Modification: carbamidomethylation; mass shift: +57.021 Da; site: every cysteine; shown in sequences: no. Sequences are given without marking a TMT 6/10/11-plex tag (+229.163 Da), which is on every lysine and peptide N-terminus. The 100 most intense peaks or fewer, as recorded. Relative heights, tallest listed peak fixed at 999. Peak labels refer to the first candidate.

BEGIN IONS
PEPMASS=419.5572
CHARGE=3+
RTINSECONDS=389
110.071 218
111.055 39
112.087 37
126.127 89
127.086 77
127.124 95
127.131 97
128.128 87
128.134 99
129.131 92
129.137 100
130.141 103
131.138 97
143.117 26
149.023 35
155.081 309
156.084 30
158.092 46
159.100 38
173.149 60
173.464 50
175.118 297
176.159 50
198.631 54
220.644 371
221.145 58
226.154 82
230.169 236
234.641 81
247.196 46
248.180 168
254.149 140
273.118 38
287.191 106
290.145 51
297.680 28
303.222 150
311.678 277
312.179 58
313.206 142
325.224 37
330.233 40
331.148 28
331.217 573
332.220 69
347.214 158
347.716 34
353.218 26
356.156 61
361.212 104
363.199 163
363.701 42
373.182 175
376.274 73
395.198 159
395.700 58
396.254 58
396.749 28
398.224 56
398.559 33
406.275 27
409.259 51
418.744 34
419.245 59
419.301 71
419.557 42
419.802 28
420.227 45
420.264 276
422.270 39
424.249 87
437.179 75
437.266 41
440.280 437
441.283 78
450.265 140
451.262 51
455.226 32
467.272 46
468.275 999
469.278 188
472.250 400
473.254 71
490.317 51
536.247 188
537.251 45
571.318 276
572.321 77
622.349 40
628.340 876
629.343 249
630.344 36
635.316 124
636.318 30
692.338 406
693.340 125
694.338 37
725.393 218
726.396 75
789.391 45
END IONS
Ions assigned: 175.118 y1 +R, 290.145 y2 +D, 437.179 y3 +M[Oxidation], 536.247 y4 +V, 635.316 y5 +V, 692.338 y6 +G, 789.391 y7 +P, 395.198 y7 2+, 331.217 b1 +T, 468.275 b2 +H, 234.641 b2 2+, 622.349 b4 +PG, 311.678 b4 2+, 361.212 b5 2+ +V, 158.092 y1-NH3, 273.118 y2-NH3, 373.182 y3-CH4SO, 472.250 y4-CH4SO, 571.318 y5-CH4SO, 628.340 y6-CH4SO, 725.393 y7-CH4SO, 363.199 y7-CH4SO 2+, 450.265 b2-H2O, 303.222 a1, 440.280 a2, 398.224 p-CH4SO 3+, 419.557 p 3+, 127.086 int. PG-CO, 155.081 int. PG, 254.149 int. PGV, 353.218 int. PGVV, 110.071 H immonium, 112.087 R-NH3 immonium, 230.169 tag ion, 126.127 reporter ion, 127.124 reporter ion, 127.131 reporter ion, 128.128 reporter ion, 128.134 reporter ion, 129.131 reporter ion, 129.137 reporter ion, 130.141 reporter ion, 131.138 reporter ion, 156.084 int. PG 13C, 312.179 b4 2+ 13C, 332.220 b1 13C, 363.701 y7-CH4SO 2+ 13C, 395.700 y7 2+ 13C, 398.559 p-CH4SO 3+ 13C, 441.283 a2 13C, 469.278 b2 13C, 473.254 y4-CH4SO 13C, 537.251 y4 13C, 572.321 y5-CH4SO 13C, 629.343 y6-CH4SO 13C, 630.344 y6-CH4SO 13C2, 636.318 y5 13C, 693.340 y6 13C, 694.338 y6 13C2, 726.396 y7-CH4SO 13C
Best match: THPGVVM[Oxidation]DR
Reliability: 0.99
Other contenders: none found
Formula: C50[13C]4H90N15[15N]O16S
Precursor mass error: -3.8 ppm
Bond coverage: 8 of 8
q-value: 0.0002
Source protein: Bromo domain-containing protein (CTHT_0058510, G0SCV5)
Residues: 550-558
Organism: Chaetomium thermophilum
Precursor neutral mass: 1255.650 Da

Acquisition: Organism: Thermochaetoides thermophila. Experimental condition: strain: CGMCC 3.17990; material: mycelium; medium: CCM medium; time: 3 days growth; temperature: 30, 50 and 55 °C mixed in one TMT set; fraction: 14. Protein cleavage by trypsin. Run on Q Exactive Plus, fragmented with HCD.